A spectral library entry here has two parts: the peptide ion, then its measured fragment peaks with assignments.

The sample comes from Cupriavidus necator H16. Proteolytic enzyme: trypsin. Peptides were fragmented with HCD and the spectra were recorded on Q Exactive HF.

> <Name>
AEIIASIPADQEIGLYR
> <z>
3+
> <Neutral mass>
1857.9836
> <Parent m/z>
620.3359
# m/e,I,Ion
136.076,12,Imm-Y
141.102,22,internal PA-CO
169.097,22,internal PA
173.092,29,a2
173.129,11,
175.119,22,y1
185.129,10,internal IA
199.181,19,internal II-CO
201.087,73,b2
227.176,14,internal II
254.150,22,internal IAS-H2O
272.160,11,internal IAS
284.124,35,internal PAD
314.171,56,b3
338.183,21,y2
367.234,17,
383.193,19,
385.209,11,
412.183,17,internal PADQ
427.256,18,b4
451.267,10,y3
454.230,14,
472.239,9,
496.277,23,
498.294,8,b5
508.288,100,y4
541.226,30,internal PADQE
567.314,25,b6-H2O
572.293,9,y10-H2O^2
572.788,12,y10-NH3^2
581.299,96,y10^2
585.324,9,b6
609.365,11,
680.398,12,b7-H2O
750.415,44,y6
861.447,13,y7-NH3
878.474,30,y7
993.501,39,y8
1064.539,31,y9
1161.591,72,y10
Estimated probability: 99%

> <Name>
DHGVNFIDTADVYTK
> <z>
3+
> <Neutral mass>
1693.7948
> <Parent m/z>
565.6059
# m/e,I,Ion
120.081,43,Imm-F
129.102,9,y1-H2O
130.086,5,y1-NH3
136.076,11,Imm-Y
147.113,11,y1
175.119,4,
189.087,4,internal DT-CO
204.135,7,
217.082,5,internal DT
229.118,4,internal ID
248.161,12,y2
253.093,11,b2
288.119,4,internal DTA
303.203,4,
310.115,7,b3
313.140,13,
321.653,4,
335.651,4,b6^2
369.682,5,
403.146,9,internal DTAD
409.183,11,b4
411.224,21,y3
502.215,7,
508.774,5,
510.293,12,y4
515.295,4,
523.227,39,b5
548.771,4,
623.355,4,
625.321,17,y5
642.300,18,a6
652.284,6,b6-H2O
653.266,6,b6-NH3
670.295,100,b6
696.357,16,y6
783.379,6,b7
797.404,19,y7
894.422,16,y8-H2O
898.406,6,b8
912.431,61,y8
Estimated probability: 99%